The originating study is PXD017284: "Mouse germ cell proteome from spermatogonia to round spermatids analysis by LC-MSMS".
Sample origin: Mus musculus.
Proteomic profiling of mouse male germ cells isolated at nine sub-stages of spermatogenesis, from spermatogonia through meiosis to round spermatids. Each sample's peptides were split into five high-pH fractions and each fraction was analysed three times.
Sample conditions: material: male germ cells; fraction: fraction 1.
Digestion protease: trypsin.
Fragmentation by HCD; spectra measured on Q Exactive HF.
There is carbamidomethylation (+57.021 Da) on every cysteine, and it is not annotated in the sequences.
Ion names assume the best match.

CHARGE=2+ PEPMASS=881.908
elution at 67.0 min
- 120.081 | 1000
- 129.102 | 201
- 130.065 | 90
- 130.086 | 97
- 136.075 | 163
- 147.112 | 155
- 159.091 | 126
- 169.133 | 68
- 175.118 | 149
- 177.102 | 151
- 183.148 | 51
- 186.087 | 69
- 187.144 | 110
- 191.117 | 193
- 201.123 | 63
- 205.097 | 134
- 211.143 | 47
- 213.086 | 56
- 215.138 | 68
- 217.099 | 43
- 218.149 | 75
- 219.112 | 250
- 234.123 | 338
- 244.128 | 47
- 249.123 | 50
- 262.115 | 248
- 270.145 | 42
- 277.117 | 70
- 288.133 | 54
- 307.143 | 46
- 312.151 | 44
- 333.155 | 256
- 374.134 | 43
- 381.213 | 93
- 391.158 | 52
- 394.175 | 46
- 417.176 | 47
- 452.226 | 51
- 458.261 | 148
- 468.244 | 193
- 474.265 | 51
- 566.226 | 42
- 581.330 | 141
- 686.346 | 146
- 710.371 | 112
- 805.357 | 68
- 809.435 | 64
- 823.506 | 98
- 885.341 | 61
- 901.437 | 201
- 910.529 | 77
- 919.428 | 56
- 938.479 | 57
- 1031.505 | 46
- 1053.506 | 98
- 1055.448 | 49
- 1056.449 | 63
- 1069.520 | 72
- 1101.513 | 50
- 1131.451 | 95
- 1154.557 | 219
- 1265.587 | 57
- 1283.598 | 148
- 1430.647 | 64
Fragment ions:
- y1, 147.112
- y2, 218.149
- y3, 381.213
- y4, 468.244
- y5, 581.330
- y6, 710.371
- y7, 809.435
- y8, 938.479
- y9, 1053.506
- y10, 1154.557
- y11, 1283.598
- b2, 219.112
- b3, 333.155
- y1-H2O, 129.102
- y1-NH3, 130.086
- y2-NH3, 201.123
- y11-H2O, 1265.587
- a2, 191.117
- AN internal, 186.087
- NF-CO internal, 234.123
- FE-CO internal, 249.123
- NF internal, 262.115
- FE internal, 277.117
- NFE internal, 391.158
- Imm-F, 120.081
- Imm-Y, 136.075
Possible peptides: {"FANFETDEVELSYAK": 0.99}
PTMs: none
Calculated mass: 1761.8097 Da
Explained intensity: 61%
Bonds covered: 13 of 14
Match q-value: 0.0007
Protein: Heterogeneous nuclear ribonucleoprotein U (Hnrnpu, Q8VEK3)
Neutral mass: 1761.801 Da
Termini: one end was not made by the enzyme
Order taken from the database: F1-A2